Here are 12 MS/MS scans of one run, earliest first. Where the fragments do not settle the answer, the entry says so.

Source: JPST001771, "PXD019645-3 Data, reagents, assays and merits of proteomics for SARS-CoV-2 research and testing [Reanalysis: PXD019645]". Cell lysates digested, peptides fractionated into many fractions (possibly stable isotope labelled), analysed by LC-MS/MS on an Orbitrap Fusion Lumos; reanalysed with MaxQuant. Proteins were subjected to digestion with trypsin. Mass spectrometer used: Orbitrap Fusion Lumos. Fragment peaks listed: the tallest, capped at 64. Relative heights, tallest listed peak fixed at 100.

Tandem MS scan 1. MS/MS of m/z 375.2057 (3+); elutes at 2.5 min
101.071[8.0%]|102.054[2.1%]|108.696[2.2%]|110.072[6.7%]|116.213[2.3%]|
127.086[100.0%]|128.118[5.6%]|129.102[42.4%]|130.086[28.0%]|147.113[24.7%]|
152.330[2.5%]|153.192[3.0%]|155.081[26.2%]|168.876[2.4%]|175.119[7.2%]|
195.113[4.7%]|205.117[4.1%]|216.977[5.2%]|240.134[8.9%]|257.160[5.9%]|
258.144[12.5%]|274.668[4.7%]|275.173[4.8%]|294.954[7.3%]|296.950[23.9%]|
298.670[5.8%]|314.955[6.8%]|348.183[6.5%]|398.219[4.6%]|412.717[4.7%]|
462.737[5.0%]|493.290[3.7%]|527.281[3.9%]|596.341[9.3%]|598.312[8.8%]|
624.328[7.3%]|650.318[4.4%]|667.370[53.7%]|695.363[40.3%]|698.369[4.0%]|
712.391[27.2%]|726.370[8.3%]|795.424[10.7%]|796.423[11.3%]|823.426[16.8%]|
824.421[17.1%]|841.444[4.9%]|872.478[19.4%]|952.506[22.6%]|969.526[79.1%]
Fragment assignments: none
ID: no peptide assigned

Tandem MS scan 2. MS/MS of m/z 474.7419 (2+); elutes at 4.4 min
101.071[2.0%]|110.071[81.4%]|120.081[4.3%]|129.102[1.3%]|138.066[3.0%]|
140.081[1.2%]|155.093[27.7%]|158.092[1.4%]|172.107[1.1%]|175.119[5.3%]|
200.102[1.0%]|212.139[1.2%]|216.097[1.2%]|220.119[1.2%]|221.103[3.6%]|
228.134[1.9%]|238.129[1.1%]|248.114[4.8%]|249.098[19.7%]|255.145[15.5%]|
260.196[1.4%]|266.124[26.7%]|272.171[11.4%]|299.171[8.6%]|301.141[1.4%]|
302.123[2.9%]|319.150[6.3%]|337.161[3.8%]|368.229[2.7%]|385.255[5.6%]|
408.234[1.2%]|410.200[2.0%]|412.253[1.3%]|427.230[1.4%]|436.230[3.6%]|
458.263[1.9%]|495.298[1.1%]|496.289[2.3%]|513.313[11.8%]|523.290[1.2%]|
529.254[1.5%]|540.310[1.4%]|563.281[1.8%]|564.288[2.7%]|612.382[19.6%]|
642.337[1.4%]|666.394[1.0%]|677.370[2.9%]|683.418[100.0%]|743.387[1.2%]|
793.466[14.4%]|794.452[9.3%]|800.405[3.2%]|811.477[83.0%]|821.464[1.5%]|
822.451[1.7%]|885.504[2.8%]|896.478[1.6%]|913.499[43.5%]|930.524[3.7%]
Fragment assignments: none
ID: no reliable match

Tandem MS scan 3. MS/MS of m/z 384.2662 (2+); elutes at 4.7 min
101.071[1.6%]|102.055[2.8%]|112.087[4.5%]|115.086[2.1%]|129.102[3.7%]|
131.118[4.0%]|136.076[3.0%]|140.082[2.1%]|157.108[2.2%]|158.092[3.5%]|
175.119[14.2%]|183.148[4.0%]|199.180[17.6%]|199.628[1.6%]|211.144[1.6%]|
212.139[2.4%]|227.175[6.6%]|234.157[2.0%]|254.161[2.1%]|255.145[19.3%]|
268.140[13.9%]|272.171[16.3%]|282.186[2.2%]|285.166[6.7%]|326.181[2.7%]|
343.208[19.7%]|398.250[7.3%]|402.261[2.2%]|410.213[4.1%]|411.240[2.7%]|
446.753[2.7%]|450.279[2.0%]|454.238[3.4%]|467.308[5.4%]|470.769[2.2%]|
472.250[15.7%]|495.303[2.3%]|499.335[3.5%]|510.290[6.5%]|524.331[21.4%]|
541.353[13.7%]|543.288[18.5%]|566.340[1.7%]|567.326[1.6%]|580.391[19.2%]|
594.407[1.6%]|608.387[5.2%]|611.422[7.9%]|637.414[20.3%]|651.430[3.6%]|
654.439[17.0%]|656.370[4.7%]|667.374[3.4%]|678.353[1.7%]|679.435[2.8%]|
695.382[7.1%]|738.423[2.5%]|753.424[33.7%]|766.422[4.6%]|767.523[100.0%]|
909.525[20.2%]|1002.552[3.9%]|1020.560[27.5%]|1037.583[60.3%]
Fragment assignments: none
ID: not identified

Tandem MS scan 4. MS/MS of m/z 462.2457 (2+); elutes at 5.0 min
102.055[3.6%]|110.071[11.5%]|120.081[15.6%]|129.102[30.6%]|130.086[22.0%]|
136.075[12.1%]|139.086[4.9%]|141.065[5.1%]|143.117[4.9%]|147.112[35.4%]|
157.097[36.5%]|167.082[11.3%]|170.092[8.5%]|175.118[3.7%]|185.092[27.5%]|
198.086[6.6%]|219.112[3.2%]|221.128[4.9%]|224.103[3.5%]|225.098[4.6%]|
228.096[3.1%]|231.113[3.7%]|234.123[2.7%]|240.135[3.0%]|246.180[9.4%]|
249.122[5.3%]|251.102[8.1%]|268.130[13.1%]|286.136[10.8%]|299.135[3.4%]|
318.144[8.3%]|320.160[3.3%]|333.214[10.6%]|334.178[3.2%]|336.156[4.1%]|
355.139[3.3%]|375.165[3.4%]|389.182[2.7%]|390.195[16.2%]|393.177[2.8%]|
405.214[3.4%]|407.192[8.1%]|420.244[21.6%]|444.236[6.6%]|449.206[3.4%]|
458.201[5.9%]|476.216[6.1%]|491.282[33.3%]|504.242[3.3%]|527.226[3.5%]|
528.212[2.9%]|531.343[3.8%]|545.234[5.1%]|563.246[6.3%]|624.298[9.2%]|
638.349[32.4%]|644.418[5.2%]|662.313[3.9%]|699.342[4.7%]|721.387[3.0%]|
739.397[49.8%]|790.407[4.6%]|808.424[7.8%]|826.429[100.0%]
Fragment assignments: none
ID: unidentified

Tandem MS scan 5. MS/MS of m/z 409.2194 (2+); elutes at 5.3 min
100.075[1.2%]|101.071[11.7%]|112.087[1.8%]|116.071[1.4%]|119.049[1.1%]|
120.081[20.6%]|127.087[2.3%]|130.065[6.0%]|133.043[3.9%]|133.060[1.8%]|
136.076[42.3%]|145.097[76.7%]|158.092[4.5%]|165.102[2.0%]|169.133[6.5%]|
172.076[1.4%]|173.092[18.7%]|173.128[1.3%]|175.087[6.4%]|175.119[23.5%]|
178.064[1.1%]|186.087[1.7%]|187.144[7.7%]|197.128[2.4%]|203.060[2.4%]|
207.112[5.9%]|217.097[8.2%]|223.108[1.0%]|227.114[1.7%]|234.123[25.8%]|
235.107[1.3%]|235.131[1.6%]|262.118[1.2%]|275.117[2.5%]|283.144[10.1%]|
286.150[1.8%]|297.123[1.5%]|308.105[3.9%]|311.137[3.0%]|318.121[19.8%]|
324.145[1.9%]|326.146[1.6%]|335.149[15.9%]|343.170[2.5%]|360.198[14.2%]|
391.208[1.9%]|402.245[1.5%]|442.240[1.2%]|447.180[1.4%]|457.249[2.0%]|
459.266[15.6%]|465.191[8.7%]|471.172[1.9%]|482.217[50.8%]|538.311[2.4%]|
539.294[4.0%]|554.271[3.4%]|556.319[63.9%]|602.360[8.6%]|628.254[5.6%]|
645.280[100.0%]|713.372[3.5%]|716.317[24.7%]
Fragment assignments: 175.119 y1 +R, 360.198 y3 +GQ, 459.266 y4 +V, 556.319 y5 +P, 262.118 b2 +NF, 158.092 y1-NH3, 286.150 y2-NH3, 343.170 y3-NH3, 442.240 y4-NH3, 539.294 y5-NH3, 234.123 a2, 101.071 Imm-Q, 112.087 Imm-R-NH3, 120.081 Imm-F
ID: NFPVGQR (confidence 0.65)

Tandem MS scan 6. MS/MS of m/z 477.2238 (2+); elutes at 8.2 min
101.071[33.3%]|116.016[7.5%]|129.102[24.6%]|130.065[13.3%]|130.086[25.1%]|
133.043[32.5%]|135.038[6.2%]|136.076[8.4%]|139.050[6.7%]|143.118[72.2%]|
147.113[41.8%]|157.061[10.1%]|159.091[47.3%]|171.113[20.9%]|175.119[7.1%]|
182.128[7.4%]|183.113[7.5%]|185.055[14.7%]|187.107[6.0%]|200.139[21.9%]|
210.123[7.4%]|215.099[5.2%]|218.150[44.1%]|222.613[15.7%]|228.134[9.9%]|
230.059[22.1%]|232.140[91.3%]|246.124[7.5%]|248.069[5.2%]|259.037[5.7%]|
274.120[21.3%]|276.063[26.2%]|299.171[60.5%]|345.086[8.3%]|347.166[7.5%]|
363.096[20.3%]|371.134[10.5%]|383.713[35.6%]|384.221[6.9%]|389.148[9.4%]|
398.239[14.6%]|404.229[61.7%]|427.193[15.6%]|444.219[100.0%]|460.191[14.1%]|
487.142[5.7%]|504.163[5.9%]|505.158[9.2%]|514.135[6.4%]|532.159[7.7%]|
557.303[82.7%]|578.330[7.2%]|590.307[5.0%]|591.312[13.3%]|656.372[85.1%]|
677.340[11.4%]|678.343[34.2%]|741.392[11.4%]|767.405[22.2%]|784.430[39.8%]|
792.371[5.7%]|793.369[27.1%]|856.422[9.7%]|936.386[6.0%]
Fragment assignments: none
ID: unidentified

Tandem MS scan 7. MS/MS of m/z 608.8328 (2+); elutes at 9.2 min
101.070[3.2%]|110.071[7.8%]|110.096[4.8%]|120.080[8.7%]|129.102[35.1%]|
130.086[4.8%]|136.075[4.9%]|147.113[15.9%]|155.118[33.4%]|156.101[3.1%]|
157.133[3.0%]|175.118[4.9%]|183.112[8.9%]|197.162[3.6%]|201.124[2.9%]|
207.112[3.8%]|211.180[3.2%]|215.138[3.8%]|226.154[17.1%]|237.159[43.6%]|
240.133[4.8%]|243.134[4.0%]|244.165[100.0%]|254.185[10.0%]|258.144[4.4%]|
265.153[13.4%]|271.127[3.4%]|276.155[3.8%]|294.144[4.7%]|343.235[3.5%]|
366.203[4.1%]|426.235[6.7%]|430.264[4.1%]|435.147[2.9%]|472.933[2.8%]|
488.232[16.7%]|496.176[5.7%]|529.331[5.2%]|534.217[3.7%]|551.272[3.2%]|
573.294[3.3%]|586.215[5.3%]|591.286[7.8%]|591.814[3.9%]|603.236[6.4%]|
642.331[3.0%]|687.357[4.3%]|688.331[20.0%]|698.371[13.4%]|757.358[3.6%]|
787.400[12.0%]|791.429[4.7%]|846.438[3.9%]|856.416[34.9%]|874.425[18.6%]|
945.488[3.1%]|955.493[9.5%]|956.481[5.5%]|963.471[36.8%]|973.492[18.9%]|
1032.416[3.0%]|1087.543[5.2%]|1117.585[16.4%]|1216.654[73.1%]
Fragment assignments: none
ID: unidentified

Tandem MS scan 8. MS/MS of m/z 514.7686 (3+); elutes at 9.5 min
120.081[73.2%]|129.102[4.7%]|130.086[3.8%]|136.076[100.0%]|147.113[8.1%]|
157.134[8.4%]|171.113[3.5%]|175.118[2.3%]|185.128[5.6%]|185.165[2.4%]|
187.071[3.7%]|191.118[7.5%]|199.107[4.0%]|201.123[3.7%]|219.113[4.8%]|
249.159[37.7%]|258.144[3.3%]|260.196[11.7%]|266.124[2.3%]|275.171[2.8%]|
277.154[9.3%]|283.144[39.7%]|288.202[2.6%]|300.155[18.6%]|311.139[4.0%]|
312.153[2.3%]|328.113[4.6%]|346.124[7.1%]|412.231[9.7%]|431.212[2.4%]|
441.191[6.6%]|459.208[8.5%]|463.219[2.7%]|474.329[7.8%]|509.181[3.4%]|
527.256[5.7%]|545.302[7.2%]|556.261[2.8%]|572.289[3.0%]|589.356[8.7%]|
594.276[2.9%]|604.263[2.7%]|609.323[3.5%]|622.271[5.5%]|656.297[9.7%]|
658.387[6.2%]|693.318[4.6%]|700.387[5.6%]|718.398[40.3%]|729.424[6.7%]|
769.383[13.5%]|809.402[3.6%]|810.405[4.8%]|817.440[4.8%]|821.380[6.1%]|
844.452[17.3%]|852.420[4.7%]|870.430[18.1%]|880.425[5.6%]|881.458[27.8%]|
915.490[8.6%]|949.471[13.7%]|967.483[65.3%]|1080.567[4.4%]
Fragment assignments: none
ID: unidentified

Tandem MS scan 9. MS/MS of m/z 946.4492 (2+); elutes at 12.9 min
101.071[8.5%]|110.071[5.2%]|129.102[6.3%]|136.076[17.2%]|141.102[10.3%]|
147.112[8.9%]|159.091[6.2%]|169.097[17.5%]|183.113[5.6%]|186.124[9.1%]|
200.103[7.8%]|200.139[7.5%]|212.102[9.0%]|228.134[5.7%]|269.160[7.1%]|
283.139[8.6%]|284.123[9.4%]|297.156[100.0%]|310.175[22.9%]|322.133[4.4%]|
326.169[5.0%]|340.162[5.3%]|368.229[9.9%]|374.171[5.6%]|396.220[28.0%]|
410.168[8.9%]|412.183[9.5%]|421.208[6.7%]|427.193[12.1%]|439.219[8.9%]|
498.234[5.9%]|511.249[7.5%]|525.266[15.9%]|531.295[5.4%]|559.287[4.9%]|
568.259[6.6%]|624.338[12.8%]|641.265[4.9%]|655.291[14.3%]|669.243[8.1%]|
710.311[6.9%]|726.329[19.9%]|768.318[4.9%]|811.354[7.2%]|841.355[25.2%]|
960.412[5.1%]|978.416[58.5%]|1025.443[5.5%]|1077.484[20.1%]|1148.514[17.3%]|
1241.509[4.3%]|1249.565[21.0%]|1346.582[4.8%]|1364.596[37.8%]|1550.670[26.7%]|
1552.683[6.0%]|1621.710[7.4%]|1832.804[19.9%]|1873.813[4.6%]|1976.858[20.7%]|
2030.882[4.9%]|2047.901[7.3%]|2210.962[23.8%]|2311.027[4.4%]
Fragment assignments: none
ID: unassigned

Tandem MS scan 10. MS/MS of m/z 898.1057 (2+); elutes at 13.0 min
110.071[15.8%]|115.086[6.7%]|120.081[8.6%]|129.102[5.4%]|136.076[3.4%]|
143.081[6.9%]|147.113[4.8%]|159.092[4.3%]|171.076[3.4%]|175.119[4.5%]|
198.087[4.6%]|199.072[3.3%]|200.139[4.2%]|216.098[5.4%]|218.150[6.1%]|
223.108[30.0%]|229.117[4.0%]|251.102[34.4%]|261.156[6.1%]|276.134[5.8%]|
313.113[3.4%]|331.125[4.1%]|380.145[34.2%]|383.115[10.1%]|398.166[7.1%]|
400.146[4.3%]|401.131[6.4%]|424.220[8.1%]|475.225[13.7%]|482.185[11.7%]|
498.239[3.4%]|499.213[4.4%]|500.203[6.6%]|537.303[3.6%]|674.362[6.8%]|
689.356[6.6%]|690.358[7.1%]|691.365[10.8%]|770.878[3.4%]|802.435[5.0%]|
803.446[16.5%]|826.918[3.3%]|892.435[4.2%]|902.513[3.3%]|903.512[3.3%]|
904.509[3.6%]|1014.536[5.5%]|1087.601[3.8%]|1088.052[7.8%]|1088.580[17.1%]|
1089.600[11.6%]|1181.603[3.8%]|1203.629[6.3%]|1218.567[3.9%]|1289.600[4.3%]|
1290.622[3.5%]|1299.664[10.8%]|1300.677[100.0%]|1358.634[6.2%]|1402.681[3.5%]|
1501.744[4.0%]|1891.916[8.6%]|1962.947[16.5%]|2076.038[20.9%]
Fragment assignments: none
ID: unassigned

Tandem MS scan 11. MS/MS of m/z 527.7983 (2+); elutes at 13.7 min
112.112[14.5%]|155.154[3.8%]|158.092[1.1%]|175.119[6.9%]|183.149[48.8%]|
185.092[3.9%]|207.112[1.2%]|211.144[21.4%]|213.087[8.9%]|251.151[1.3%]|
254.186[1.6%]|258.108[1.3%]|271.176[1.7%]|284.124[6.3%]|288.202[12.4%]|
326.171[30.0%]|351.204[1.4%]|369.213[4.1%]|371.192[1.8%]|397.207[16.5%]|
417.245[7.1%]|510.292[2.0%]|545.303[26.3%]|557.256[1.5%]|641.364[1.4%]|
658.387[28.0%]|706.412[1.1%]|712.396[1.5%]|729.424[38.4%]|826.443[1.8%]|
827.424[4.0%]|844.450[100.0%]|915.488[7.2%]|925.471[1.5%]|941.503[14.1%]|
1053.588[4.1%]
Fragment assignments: 175.119 y1 +R, 545.303 y4 +ELQ, 658.387 y5 +L, 397.207 b4, 510.292 b5 +L, 158.092 y1-NH3, 641.364 y5-NH3, 369.213 a4, 371.192 int. ELQ
ID: GEIPLELQR (confidence 0.35); else PLNEAEILR (confidence 0.25)
The evidence is split between these peptides.

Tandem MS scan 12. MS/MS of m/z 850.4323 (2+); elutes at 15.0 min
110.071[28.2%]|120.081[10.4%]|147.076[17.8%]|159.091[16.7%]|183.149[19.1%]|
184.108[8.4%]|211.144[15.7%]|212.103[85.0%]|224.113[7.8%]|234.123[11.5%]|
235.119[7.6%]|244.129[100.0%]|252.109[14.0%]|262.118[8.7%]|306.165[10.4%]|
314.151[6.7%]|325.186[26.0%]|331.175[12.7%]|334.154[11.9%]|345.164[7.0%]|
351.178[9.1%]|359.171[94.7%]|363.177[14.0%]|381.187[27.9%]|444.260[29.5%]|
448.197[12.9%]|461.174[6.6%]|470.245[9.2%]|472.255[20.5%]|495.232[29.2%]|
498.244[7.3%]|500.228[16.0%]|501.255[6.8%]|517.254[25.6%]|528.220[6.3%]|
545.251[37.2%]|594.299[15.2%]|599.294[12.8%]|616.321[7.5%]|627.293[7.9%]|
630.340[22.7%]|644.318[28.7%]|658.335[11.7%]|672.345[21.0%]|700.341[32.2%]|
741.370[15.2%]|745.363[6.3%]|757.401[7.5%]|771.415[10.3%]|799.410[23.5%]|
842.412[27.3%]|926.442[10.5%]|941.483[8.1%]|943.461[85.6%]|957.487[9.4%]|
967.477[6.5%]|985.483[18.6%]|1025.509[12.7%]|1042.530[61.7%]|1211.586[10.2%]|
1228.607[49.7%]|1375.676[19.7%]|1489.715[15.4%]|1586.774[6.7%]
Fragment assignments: none
ID: no peptide assigned